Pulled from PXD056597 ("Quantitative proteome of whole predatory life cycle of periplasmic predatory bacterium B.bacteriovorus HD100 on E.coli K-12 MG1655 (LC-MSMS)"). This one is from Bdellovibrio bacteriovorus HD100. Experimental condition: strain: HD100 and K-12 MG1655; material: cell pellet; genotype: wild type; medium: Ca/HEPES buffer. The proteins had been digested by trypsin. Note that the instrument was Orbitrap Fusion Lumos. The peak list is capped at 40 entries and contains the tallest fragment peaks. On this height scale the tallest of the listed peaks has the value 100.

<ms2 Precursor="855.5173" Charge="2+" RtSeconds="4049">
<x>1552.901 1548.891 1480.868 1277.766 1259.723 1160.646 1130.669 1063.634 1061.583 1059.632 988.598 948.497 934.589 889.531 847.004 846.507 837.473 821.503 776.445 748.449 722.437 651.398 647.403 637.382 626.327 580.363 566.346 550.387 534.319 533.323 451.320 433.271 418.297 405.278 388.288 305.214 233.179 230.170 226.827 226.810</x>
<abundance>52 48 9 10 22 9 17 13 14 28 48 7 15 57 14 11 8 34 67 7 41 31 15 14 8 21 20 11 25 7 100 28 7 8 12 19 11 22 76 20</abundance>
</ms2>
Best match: [TMTpro]-QTLEIVAAEK[TMTpro]
Certainty: almost certain
PTMs: a TMTpro tag on the N-terminus and a TMTpro tag on K10 | Molecular formula: C64[13C]14H134N14[15N]4O23 | Precursor mass error: -1.2 ppm | Explained intensity: 64% | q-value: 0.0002 | Taxon: Bdellovibrio bacteriovorus | Neutral mass: 1709.020 Da
Peaks accounted for: y1 451.32, y2 580.36, y3 651.40, y4 722.44, y5 821.50, y6 934.59, y7 1063.63, y9 1277.77, b1 433.27, b2 534.32, b3 647.40, b4 776.45, b5 889.53, b6 988.60, b7 1059.63, b8 1130.67, b9 1259.72, a1 405.28, a4 748.45, prec-H2O(2+) 846.51, prec-NH3(2+) 847.00, intact tag 305.21